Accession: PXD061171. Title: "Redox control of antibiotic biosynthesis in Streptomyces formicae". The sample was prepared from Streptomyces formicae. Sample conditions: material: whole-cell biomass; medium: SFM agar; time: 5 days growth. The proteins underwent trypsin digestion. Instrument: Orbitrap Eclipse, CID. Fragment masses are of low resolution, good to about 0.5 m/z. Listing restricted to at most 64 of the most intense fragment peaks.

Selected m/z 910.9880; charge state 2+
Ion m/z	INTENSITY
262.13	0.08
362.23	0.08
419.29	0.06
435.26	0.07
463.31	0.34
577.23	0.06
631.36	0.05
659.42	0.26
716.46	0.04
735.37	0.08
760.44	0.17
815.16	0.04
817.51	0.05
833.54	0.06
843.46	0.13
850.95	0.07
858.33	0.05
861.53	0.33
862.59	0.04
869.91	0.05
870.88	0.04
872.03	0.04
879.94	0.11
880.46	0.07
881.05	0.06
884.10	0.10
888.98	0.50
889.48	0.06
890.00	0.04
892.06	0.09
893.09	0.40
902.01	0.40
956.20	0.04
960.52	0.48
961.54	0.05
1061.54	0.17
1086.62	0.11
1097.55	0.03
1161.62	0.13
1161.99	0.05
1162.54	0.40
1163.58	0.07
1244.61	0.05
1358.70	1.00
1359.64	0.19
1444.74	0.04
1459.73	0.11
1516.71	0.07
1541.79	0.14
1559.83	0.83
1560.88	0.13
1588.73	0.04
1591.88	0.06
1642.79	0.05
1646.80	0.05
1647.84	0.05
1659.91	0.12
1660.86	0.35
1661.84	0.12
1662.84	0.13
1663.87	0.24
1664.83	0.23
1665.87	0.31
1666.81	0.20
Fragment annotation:
262.13	y2 +SR
577.23	y5 +SLD
735.37	y7 +GT
960.52	y9 +PQ
1061.54	y10 +T
1162.54	y11 +T
1358.70	y13 +PV
1459.73	y14 +T
362.23	b1 +[TMTpro]-G
463.31	b2 +T
659.42	b4 +PV
760.44	b5 +T
861.53	b6 +T
1086.62	b8 +PQ
1444.74	b12
1559.83	b13 +D
1646.80	b14 +S
843.46	b6-H2O
1541.79	b13-H2O
435.26	a2
833.54	a6
902.01	precursor-H2O²⁺
862.59	b6 13C
961.54	y9 13C
1163.58	y11 13C
1359.64	y13 13C
1560.88	b13 13C
1647.84	b14 13C
Best hit: [TMTpro]-GTPVTTPQGTSLDSR
Probability: 0.99
Modified residues: a TMTpro tag on the N-terminus | Formula: C70[13C]7H130N20[15N]2O28 | Monoisotopic mass: 1819.9600 Da | Mass error: +0.8 ppm | Bond coverage: 10 of 14 | Protein match: TolB protein (KY5_0227c, A0A291Q171) | Species: Streptomyces formicae